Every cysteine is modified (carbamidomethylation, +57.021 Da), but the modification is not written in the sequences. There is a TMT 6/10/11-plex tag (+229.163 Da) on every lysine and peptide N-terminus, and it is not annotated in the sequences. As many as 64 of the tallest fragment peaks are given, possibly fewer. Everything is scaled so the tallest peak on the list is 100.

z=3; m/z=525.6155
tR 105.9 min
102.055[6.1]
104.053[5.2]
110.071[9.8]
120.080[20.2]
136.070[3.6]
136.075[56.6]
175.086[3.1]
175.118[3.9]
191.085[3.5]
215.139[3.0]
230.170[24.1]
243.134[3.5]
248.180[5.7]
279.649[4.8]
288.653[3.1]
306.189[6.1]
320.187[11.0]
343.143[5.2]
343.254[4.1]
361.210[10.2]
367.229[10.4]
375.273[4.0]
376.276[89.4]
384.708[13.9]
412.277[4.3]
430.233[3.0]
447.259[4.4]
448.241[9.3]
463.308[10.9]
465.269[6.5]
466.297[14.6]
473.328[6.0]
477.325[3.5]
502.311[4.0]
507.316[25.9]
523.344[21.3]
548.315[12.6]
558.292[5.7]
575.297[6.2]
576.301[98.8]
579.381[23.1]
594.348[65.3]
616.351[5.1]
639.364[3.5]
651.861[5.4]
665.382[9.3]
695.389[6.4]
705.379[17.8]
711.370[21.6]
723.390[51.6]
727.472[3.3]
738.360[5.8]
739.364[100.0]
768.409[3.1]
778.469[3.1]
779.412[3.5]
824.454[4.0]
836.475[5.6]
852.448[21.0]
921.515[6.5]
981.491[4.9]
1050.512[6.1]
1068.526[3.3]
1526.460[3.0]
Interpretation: MSQYLESMK - 99%
Chemical formula: C63[13C]8H117N13[15N]2O20S2; Theoretical neutral mass: 1573.8250 Da; Precursor mass error: -0.2 ppm; Cleavages seen: 8 of 8; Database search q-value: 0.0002; Neutral mass: 1573.825 Da; Order not shown by the fragments: none
Assignments:
102.055 Imm-E
104.053 Imm-M
136.075 Imm-Y
215.139 internal-LE-CO
230.170 tag ion
243.134 internal-LE
361.210 b1
376.276 y1
430.233 b2-H2O
448.241 b2
507.316 y2
558.292 b3-H2O
576.301 b3
594.348 y3
705.379 y4-H2O
711.370 a4
723.390 y4
739.364 b4
824.454 a5
836.475 y5
852.448 b5
981.491 b6
1050.512 b7-H2O
1068.526 b7

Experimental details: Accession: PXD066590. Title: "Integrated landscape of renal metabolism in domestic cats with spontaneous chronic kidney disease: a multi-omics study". The sample derives from Felis catus. Recorded for this sample: material: kidney medulla. Digestion enzyme: trypsin. Data acquired on Orbitrap Fusion Lumos.